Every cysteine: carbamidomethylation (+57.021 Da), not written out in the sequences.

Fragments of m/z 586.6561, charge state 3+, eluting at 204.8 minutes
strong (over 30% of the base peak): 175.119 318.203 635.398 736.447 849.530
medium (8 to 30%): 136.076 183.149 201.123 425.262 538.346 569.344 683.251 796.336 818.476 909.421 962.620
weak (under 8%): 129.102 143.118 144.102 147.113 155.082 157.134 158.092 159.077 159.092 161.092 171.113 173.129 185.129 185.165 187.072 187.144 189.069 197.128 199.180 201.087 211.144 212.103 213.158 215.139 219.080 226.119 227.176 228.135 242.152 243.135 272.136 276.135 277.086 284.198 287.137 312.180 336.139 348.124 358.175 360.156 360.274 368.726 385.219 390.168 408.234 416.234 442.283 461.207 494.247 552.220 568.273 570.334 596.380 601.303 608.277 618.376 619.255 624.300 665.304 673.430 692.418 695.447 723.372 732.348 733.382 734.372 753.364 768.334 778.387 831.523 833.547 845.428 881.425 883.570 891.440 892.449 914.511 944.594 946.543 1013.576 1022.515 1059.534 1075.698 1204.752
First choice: MGFAM(+15.99)ELILTPIIHR
ID confidence: very high
Calculated mass: 1756.9368 Da
Precursor error: +5.5 ppm
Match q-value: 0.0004
Observed mass: 1756.946 Da
Order not fixed by the main ion series: M1-G2, A4-M5
Identified fragments: 158.092 y1-NH3 | 175.119 y1 | 183.149 internal PI-CO | 187.144 internal LT-CO | 189.069 b2 | 197.128 internal LT-H2O | 199.180 internal LI-CO | 211.144 internal PI | 215.139 internal LT | 219.080 internal AM(+15.99) | 227.176 internal LI | 243.135 internal EL | 276.135 internal GFA | 277.086 internal M(+15.99)E | 312.180 y2 | 318.203 y5++ | 336.139 b3 | 348.124 internal AM(+15.99)E | 368.726 y6++ | 390.168 internal M(+15.99)EL | 408.234 y3-NH3 | 425.262 y3 | 461.207 internal AM(+15.99)EL | 538.346 y4 | 618.376 y5-NH3 | 619.255 b6-CH4SO | 635.398 y5 | 683.251 b6 | 736.447 y6 | 796.336 b7 | 831.523 y7-H2O | 845.428 b8-CH4SO | 849.530 y7 | 881.425 a8 | 909.421 b8 | 962.620 y8 | 1022.515 b9 | 1075.698 y9 | 1204.752 y10

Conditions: Sample conditions: organism: Synechococcus; treatment: cyanophage infection. The protein sample was treated with trypsin for digestion. Instrument: Q Exactive, HCD.